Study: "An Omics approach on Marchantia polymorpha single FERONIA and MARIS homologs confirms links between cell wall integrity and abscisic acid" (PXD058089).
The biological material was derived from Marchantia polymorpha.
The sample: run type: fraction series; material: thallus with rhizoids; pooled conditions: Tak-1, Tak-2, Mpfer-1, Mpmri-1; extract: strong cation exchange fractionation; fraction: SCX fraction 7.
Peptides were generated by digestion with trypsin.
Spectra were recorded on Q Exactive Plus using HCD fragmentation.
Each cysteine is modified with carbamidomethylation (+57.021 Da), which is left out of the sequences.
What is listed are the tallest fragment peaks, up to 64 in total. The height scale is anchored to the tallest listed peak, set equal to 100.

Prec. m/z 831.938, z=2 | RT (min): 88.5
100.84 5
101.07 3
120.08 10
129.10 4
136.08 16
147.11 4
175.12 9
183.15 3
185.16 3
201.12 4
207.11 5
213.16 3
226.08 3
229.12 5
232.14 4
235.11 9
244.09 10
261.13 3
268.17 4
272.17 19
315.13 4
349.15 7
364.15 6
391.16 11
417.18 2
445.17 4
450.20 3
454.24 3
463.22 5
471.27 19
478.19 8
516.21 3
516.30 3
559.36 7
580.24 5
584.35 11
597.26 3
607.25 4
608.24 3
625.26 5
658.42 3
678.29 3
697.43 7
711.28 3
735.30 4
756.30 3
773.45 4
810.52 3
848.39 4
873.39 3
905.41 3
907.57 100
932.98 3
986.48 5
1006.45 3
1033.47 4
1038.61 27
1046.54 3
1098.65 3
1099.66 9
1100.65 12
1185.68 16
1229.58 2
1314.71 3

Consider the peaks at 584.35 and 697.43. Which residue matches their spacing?
They sit 113.08 apart, and that matches leucine or isoleucine (L/I) (residue mass 113.08).

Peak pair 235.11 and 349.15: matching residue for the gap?
The gap comes to 114.04. The residue that fits is asparagine (N), residue mass 114.04.

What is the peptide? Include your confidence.
YANEFMPIILPQAR - 99%

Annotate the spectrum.
| m/z | ion |
|---|---|
| 175.12 | y1 |
| 471.27 | y4 |
| 584.35 | y5 |
| 697.43 | y6 |
| 810.52 | y7 |
| 907.57 | y8 |
| 1038.61 | y9 |
| 1185.68 | y10 |
| 1314.71 | y11 |
| 235.11 | b2 |
| 349.15 | b3 |
| 478.19 | b4 |
| 625.26 | b5 |
| 756.30 | b6 |
| 454.24 | y4-NH3 |
| 607.25 | b5-H2O |
| 207.11 | a2 |
| 450.20 | a4 |
| 226.08 | NE-H2O internal |
| 244.09 | NE internal |
| 315.13 | ANE internal |
| 391.16 | NEF internal |
| 101.07 | imm Q |
| 120.08 | imm F |
| 136.08 | imm Y |

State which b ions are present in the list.
b2, b3, b4, b5 and b6.